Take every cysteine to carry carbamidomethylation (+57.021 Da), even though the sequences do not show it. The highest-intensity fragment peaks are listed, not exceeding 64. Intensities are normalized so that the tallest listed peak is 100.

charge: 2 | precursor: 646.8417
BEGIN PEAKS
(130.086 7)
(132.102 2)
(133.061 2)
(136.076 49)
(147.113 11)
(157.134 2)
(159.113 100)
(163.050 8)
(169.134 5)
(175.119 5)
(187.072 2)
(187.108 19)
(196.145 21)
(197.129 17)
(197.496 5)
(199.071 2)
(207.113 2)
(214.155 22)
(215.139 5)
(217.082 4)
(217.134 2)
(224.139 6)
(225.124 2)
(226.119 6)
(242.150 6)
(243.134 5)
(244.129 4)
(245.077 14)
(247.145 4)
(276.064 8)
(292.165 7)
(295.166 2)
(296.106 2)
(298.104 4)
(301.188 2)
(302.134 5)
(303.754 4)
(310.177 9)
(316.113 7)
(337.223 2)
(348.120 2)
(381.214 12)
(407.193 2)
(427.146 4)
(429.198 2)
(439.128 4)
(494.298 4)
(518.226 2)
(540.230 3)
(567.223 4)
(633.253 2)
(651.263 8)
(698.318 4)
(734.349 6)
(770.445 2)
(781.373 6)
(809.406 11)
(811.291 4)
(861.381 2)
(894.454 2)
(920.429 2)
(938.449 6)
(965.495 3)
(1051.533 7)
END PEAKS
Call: QILEGEEIAYK, probability 0.99
Bond coverage: 7 of 10
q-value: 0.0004
Protein's organism: Equus caballus
Order not shown by the fragments: Q1-I2, G5-E7
Annotation:
BEGIN PEAKS
(130.086 7) (y1-NH3)
(132.102 2) (?)
(133.061 2) (?)
(136.076 49) (Y immonium)
(147.113 11) (y1)
(157.134 2) (?)
(159.113 100) (?)
(163.050 8) (?)
(169.134 5) (?)
(175.119 5) (?)
(187.072 2) (?)
(187.108 19) (?)
(196.145 21) (?)
(197.129 17) (?)
(197.496 5) (?)
(199.071 2) (?)
(207.113 2) (?)
(214.155 22) (a2)
(215.139 5) (?)
(217.082 4) (?)
(217.134 2) (?)
(224.139 6) (b2-H2O)
(225.124 2) (b2-NH3)
(226.119 6) (?)
(242.150 6) (b2)
(243.134 5) (?)
(244.129 4) (?)
(245.077 14) (?)
(247.145 4) (?)
(276.064 8) (?)
(292.165 7) (y2-H2O)
(295.166 2) (?)
(296.106 2) (?)
(298.104 4) (int EGE-H2O)
(301.188 2) (?)
(302.134 5) (?)
(303.754 4) (?)
(310.177 9) (y2)
(316.113 7) (int EGE)
(337.223 2) (b3-H2O)
(348.120 2) (?)
(381.214 12) (y3)
(407.193 2) (?)
(427.146 4) (?)
(429.198 2) (int LEGE)
(439.128 4) (?)
(494.298 4) (y4)
(518.226 2) (?)
(540.230 3) (?)
(567.223 4) (?)
(633.253 2) (?)
(651.263 8) (?)
(698.318 4) (?)
(734.349 6) (?)
(770.445 2) (?)
(781.373 6) (b7-H2O)
(809.406 11) (y7)
(811.291 4) (?)
(861.381 2) (?)
(894.454 2) (b8-H2O)
(920.429 2) (?)
(938.449 6) (y8)
(965.495 3) (b9-H2O)
(1051.533 7) (y9)
END PEAKS

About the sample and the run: Material from Equus caballus was analysed. Experimental condition: material: dental pulp of cheek tooth; extract: guanidine hydrochloride extract. The digesting enzyme was trypsin. Source instrument: Q Exactive HF.